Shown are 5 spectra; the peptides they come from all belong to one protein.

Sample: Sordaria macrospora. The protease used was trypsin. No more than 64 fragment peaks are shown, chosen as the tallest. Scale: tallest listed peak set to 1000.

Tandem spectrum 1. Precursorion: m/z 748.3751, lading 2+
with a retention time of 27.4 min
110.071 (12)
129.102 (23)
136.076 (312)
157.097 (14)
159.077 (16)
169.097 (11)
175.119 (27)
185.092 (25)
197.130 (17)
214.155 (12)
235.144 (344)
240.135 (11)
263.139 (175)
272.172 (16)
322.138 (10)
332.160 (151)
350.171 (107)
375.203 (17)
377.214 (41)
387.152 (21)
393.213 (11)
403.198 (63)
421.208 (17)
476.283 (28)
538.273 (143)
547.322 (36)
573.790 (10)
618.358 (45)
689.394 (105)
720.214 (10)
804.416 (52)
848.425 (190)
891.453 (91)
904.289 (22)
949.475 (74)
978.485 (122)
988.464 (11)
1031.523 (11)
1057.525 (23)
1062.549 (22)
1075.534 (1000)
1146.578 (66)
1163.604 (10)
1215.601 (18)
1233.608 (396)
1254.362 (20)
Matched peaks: 136.076 -> Y immonium, 157.097 -> int PS-CO, 159.077 -> int SA, 169.097 -> int AP, 175.119 -> y1, 185.092 -> int PS, 235.144 -> a2, 263.139 -> b2, 332.160 -> b3-H2O, 350.171 -> b3, 377.214 -> y3, 387.152 -> int PSSD, 393.213 -> a4, 403.198 -> b4-H2O, 421.208 -> b4, 476.283 -> y4, 538.273 -> y11^2+, 547.322 -> y5, 573.790 -> y12^2+, 618.358 -> y6, 689.394 -> y7, 804.416 -> y8, 891.453 -> y9, 978.485 -> y10, 1057.525 -> y11-H2O, 1075.534 -> y11, 1146.578 -> y12, 1215.601 -> y13-H2O, 1233.608 -> y13
Top hit: YVSAPSSDAAAVTTR
Estimated probability: 0.99

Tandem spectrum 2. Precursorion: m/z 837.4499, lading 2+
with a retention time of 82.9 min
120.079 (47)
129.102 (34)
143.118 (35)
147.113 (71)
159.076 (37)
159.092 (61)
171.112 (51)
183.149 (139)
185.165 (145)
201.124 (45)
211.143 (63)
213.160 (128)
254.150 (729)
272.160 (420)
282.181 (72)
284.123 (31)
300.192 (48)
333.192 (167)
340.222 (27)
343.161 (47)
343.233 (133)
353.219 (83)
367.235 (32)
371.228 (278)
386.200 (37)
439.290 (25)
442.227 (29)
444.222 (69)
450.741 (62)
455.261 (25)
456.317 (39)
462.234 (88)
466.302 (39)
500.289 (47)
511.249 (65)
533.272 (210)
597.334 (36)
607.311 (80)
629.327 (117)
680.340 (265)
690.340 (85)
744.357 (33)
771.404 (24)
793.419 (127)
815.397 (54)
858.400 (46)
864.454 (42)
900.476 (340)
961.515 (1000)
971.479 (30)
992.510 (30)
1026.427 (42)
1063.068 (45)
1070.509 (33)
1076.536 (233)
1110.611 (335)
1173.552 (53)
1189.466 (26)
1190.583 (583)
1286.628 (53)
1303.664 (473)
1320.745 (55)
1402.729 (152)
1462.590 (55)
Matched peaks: 120.079 -> F immonium, 129.102 -> y1-H2O, 147.113 -> y1, 159.076 -> b2, 159.092 -> W immonium, 185.165 -> int IV-CO, 201.124 -> int SI, 213.160 -> int IV, 254.150 -> b3-H2O, 272.160 -> b3, 282.181 -> int PAL, 284.123 -> int DPA, 300.192 -> int SIV, 333.192 -> y2, 343.161 -> int LND, 343.233 -> a4, 353.219 -> b4-H2O, 371.228 -> b4, 442.227 -> int VLND, 444.222 -> y3-H2O, 462.234 -> y3, 466.302 -> b5-H2O, 500.289 -> int PALFA, 533.272 -> y4, 629.327 -> int PALFAE, 680.340 -> y5, 793.419 -> y6, 864.454 -> y7, 961.515 -> y8, 1076.536 -> y9, 1173.552 -> y10-NH3, 1190.583 -> y10, 1303.664 -> y11, 1402.729 -> y12
Top hit: ASIVLNDPALFAEWK
Estimated probability: 0.99

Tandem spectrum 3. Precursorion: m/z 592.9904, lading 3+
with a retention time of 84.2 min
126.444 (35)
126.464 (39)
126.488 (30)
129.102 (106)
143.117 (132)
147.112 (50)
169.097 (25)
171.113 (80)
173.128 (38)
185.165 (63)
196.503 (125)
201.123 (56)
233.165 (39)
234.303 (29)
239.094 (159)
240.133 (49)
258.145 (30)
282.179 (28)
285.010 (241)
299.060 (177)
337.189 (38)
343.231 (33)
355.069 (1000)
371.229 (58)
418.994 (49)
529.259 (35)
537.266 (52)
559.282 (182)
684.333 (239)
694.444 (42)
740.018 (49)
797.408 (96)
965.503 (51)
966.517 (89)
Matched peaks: 129.102 -> y1-H2O, 143.117 -> a2, 147.112 -> y1, 169.097 -> y2^2+, 171.113 -> b2, 240.133 -> b3-H2O, 258.145 -> b3, 282.179 -> int PAL, 337.189 -> y2, 343.231 -> a4, 371.229 -> b4, 537.266 -> y4, 684.333 -> y5, 797.408 -> y6, 965.503 -> y8
Top hit: VASIVLNDPALFAEW[+3.9949]K
Estimated probability: 0.90

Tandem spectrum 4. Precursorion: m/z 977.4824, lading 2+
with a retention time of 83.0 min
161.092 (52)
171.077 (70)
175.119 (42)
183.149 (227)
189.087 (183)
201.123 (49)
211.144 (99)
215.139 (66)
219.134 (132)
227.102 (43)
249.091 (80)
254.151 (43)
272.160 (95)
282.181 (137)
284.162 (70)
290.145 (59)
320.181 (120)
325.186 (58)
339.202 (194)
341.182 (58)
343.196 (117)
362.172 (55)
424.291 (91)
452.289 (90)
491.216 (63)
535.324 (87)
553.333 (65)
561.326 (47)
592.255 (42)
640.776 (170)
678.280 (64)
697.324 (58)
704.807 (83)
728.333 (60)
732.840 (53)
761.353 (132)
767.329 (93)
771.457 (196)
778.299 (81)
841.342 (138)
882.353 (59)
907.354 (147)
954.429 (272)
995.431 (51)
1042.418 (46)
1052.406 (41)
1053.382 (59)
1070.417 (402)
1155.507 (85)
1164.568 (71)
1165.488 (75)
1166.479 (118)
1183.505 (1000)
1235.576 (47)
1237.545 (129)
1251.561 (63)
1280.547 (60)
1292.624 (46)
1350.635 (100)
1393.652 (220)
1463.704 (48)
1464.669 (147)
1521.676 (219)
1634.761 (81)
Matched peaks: 161.092 -> int TS-CO, 171.077 -> int TS-H2O, 183.149 -> int LP-CO, 189.087 -> int TS, 201.123 -> y2-H2O, 211.144 -> int LP, 215.139 -> int LT, 219.134 -> y2, 227.102 -> int PE, 254.151 -> int GLT-H2O, 272.160 -> int GLT, 282.181 -> int PIA, 320.181 -> y3, 339.202 -> int PIAG, 343.196 -> int AGLT, 452.289 -> int PIAGL, 553.333 -> int PIAGLT, 561.326 -> y6, 592.255 -> b10^2+, 640.776 -> b11^2+, 678.280 -> int PEANHE, 697.324 -> b12^2+, 732.840 -> b13^2+, 761.353 -> b14^2+, 771.457 -> y8, 778.299 -> b7, 907.354 -> b8, 1042.418 -> a9, 1052.406 -> b9-H2O, 1053.382 -> b9-NH3, 1070.417 -> b9, 1155.507 -> a10, 1165.488 -> b10-H2O, 1166.479 -> b10-NH3, 1183.505 -> b10, 1280.547 -> b11, 1393.652 -> b12, 1464.669 -> b13, 1521.676 -> b14, 1634.761 -> b15
Top hit: NDPEANHEYLPIAGLTSL
Estimated probability: 0.99

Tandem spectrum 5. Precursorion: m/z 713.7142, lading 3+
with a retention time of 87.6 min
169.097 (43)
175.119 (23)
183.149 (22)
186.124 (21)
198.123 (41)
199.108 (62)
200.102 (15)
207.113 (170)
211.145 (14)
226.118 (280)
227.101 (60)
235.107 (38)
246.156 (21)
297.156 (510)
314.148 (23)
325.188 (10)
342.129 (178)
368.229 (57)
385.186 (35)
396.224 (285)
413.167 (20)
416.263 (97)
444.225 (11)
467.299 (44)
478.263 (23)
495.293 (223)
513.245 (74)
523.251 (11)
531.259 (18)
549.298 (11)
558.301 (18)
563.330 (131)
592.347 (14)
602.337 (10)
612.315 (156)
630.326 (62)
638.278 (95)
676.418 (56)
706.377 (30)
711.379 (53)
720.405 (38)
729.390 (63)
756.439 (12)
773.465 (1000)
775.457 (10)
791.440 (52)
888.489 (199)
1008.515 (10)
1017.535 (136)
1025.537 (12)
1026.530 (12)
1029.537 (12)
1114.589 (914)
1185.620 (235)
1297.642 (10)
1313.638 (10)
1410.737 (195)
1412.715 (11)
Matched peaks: 169.097 -> int PA, 175.119 -> y1, 183.149 -> int PL-CO, 198.123 -> int PQ-CO, 199.108 -> int PE-CO, 200.102 -> int AQ, 207.113 -> a2, 211.145 -> int PL, 226.118 -> int PQ, 227.101 -> int PE, 235.107 -> b2, 246.156 -> y2, 297.156 -> int PAQ, 314.148 -> b3-H2O, 325.188 -> int VPQ, 342.129 -> int PED, 385.186 -> b4-H2O, 396.224 -> int PAQV, 413.167 -> int APED, 416.263 -> y4, 444.225 -> int FPAQ, 495.293 -> int PAQVV, 513.245 -> b5-H2O, 523.251 -> int PQAPE, 531.259 -> b5, 563.330 -> y5, 592.347 -> int PAQVVP, 612.315 -> b6-H2O, 630.326 -> b6, 638.278 -> int PQAPED, 676.418 -> y6, 711.379 -> b7-H2O, 729.390 -> b7, 756.439 -> y7-NH3, 773.465 -> y7, 888.489 -> y8, 1008.515 -> b10-NH3, 1017.535 -> y9, 1025.537 -> b10, 1026.530 -> y19^2+, 1114.589 -> y10, 1185.620 -> y11, 1410.737 -> y13
Top hit: SFPAQVVPQAPEDPLFGLAR
Estimated probability: 0.99

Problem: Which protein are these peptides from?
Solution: Aspartate aminotransferase (SMACR_01203, A0A8S8ZXZ0).

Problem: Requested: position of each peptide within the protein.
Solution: SFPAQVVPQAPEDPLFGLAR (67-86), NDPEANHEYLPIAGLTSL (126-143), YVSAPSSDAAAVTTR (337-351), VASIVLNDPALFAEWK (374-389), ASIVLNDPALFAEWK (375-389).

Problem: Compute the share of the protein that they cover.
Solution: 14% of the protein: 69 of 483 residues.